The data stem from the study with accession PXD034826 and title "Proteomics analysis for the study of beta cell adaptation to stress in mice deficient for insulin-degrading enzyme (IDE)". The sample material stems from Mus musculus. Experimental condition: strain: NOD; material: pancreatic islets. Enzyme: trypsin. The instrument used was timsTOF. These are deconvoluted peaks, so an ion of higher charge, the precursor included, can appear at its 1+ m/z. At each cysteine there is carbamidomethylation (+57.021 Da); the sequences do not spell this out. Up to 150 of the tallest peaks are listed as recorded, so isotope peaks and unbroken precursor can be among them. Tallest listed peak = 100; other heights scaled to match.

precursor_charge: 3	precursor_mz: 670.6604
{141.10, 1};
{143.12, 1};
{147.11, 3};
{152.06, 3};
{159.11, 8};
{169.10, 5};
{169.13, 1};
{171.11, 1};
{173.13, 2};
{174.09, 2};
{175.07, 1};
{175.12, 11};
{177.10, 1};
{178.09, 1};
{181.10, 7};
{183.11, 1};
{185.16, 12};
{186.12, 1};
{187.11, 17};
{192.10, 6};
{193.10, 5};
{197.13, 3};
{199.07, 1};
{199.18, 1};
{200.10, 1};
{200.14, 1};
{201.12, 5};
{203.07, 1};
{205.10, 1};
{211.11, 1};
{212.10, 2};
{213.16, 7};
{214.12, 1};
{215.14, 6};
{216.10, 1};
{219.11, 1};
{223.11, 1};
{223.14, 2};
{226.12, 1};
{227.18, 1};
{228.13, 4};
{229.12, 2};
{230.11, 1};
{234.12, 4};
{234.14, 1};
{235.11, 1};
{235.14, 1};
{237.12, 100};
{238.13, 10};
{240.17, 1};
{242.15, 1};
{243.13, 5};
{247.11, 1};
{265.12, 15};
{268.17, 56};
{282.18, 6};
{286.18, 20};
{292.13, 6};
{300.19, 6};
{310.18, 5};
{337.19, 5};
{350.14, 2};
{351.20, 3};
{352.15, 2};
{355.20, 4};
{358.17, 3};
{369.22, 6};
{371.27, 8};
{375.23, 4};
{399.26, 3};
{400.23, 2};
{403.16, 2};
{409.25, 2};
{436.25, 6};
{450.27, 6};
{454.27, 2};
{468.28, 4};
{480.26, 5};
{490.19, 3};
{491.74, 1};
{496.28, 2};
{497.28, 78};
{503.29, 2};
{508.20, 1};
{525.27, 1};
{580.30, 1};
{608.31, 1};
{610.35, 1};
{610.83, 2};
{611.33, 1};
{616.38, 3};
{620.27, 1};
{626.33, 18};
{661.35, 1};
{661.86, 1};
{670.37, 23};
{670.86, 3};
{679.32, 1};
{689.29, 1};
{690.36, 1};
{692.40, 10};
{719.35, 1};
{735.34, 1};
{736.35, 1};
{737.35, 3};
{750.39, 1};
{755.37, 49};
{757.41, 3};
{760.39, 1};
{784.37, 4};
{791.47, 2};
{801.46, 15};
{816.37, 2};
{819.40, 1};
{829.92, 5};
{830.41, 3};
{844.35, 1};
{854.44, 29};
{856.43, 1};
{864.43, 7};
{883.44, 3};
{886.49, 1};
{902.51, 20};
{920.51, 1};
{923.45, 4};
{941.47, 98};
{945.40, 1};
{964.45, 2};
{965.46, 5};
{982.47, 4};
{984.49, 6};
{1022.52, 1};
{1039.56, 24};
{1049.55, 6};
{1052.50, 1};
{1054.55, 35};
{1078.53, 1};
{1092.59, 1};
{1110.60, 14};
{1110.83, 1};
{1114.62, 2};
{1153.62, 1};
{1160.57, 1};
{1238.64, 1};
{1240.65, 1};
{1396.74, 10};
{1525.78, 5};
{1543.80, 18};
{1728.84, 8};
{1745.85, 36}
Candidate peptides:
1. TYSDFGTQAHTGQLQSIR (99%)
Formula: C86H132N26O30
Mass error: -0.4 ppm
Bonds covered: 12 of 17
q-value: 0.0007
Protein's organism: Mus musculus
Precursor neutral mass: 2008.959 Da
Marked peaks: a2 at 237.12, y16 at 1745.85, y9 at 1039.56, y8 at 902.51, y14 at 1543.80, y7 at 801.46, b2 at 265.12, y10 at 1110.60, y1 at 175.12, y13 at 1396.74, a2 isotope at 238.13, y16-NH3 at 1728.84, y16-H2O++ at 864.43, y14-H2O at 1525.78, y15++ at 829.92, y3 at 375.23, y15++ isotope at 830.41, y5 at 616.38, y4 at 503.29, b3 at 352.15, internal SDF at 350.14, y11-H2O++ at 610.83, y12-H2O++ at 661.35, b2-H2O at 247.11, b13-NH3++ at 689.29, y10-H2O at 1092.59, y13-NH3++ at 690.36, y12-H2O++ isotope at 661.86